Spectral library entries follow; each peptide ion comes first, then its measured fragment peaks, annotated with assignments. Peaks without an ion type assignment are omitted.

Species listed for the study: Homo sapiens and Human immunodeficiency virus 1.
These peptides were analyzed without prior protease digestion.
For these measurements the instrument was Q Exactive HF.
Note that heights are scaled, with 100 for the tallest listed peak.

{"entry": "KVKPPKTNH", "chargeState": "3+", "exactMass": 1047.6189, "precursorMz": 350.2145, "masses": [84.08, 110.07, 156.08, 693.37, 1048.62, 228.17, 920.53, 323.21, 596.31, 821.46, 371.17, 676.34, 211.14], "heights": [100.0, 76.4, 44.2, 40.5, 7.9, 6.6, 6.6, 6.5, 5.5, 4.5, 4.0, 2.2, 2.0], "ann": ["K-NH3 immonium", "H immonium", "y1", "y6", "precursor", "b2", "y8", "internal KPP", "y5", "y7", "y3", "y6-NH3", "b2-NH3"]}
Confidence in the match: 0.99

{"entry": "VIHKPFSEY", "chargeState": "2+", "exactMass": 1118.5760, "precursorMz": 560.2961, "masses": [185.16, 86.10, 907.43, 84.08, 642.28, 110.07, 182.08, 136.08, 120.08, 350.22, 770.37, 293.11, 266.16, 213.16, 217.08, 226.16, 478.32, 84.04, 245.13, 938.51, 889.42, 102.06, 189.09], "heights": [100.0, 92.3, 63.9, 63.5, 48.8, 48.1, 44.2, 39.9, 37.5, 24.7, 20.2, 19.3, 19.0, 19.0, 15.6, 15.3, 14.6, 12.9, 8.2, 8.1, 5.4, 5.3, 4.1], "ann": ["a2", "L/I immonium", "y7", "K-NH3 immonium", "y5", "H immonium", "y1", "Y immonium", "F immonium", "b3", "y6", "y2-H2O", "internal HK", "b2", "internal SE", "internal KP", "b4", "E-H2O immonium", "internal PF", "b8", "y7-H2O", "E immonium", "internal SE-CO"]}
Confidence in the match: 0.95